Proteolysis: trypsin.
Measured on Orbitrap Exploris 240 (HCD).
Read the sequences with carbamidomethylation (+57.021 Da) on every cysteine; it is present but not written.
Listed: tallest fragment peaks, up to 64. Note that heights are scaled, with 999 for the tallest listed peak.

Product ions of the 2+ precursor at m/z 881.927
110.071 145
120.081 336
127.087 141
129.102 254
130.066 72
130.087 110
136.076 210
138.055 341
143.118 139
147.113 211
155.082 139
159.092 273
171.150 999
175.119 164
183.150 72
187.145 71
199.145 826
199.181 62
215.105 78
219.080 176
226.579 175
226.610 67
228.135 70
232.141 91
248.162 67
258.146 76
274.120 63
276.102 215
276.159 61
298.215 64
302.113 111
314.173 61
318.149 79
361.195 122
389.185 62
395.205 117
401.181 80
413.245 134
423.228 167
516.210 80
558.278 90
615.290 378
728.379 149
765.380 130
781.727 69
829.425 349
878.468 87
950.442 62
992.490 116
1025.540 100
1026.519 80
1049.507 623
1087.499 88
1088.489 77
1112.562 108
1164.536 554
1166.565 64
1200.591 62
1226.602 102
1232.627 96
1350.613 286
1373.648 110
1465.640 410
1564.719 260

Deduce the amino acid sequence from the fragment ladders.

The precursor ion at m/z 881.927 carries charge 2+, so its neutral mass is 1761.839 Da.

y ions in order from the C-terminus, measured from water plus a proton (19.018):
y1 175.119: +156.101 = R
y2 232.141: +57.022 = G
y3 395.205: +163.064 = Y
y4 558.278: +163.073 = Y
y5 615.290: +57.012 = G
y6 728.379: +113.089 = L/I
y7 829.425: +101.046 = T
y8 992.490: +163.065 = Y
y9 1049.507: +57.017 = G
y10 1164.536: +115.029 = D
y11 1350.613: +186.077 = W
y12 1465.640: +115.027 = D
y13 1564.719: +99.079 = V
Interval from the last y ion to the full peptide (MH+): 198.13 = a mass that would fit V + V

Here is the b series, read from the N-terminus and starting from a proton (1.007):
b2 199.145: +198.138 = a mass that would fit V + V
b3 298.215: +99.070 = V
b4 413.245: +115.030 = D

From these steps alone: [198.138 Da]VDWDGYTLGYYGR. L is written for L/I.

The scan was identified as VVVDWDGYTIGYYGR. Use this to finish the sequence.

The gap of 198.138 is VV, calculated 198.137.
Its calculated mass is 1761.836 Da, and the precursor gives 1761.839.

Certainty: confident
Fragment assignments:
mz,ion
175.119,y1
232.141,y2
395.205,y3
558.278,y4
615.290,y5
728.379,y6
829.425,y7
992.490,y8
1049.507,y9
1164.536,y10
1350.613,y11
1465.640,y12
1564.719,y13
199.145,b2
298.215,b3
413.245,b4
171.150,a2
215.105,int VD
274.120,int DW-CO
302.113,int DW
314.173,int VVD
401.181,int VDW
516.210,int VDWD
136.076,immonium Y
159.092,immonium W
Likely interfering peptide: AM(ox)GIM(ox)NSFINDIFEK/2 at m/z 881.41, with y1 147.113, b2 219.080, b3 276.102, y2 276.159, b4 389.185, y3 423.228, y6 765.380, y7 878.468, y8 1025.540, y9 1112.562, y10 1226.602, y11 1373.648